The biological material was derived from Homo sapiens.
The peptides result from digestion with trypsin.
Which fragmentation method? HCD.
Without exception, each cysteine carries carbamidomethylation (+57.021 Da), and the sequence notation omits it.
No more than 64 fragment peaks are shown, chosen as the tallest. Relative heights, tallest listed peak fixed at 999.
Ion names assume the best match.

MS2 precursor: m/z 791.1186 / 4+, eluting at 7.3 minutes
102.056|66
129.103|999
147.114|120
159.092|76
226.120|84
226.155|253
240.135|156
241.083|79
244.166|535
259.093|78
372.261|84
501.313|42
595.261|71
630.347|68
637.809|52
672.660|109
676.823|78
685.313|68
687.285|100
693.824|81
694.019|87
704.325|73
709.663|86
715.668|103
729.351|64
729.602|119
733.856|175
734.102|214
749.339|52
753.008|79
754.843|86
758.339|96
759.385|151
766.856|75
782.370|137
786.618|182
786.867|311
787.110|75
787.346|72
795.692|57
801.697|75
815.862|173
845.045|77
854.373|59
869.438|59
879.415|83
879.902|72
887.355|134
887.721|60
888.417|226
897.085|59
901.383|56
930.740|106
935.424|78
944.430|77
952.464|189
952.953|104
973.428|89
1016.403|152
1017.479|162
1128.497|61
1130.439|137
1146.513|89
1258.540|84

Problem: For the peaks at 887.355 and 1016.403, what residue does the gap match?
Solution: Between the peaks lies a gap of 129.048, matching glutamate (E), for which the residue mass is 129.043.

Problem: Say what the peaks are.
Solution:
y1 147.11
y2 244.17
y3 372.26
y5 630.35
y6 759.39
y7 888.42
y8 1017.48
y9 1146.51
y10²⁺ 637.81
y15²⁺ 952.46
y23⁴⁺ 733.86
b5 687.29
b7 887.36
b8 1016.40
b9 1130.44
b10 1258.54
b11²⁺ 693.82
b12²⁺ 758.34
b13²⁺ 815.86
b14²⁺ 879.90
b15²⁺ 944.43
b16³⁺ 672.66
b17³⁺ 715.67
b19³⁺ 801.70
b21³⁺ 887.72
b22³⁺ 930.74
b23³⁺ 973.43
y1-H2O 129.10
y2-H2O 226.16
y9-H2O 1128.50
y14-H2O²⁺ 879.42
b11-NH3²⁺ 685.31
b12-H2O²⁺ 749.34
b15-H2O²⁺ 935.42
parent-H2O⁴⁺ 786.62
parent-NH3⁴⁺ 786.87
int(EE-H2O) 241.08
int(EE) 259.09
imm. E 102.06
imm. W 159.09
y23⁴⁺ 13C 734.10

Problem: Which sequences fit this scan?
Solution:
1. NDWRDAEENKKEDKEKEEEEEEKPK | 0.99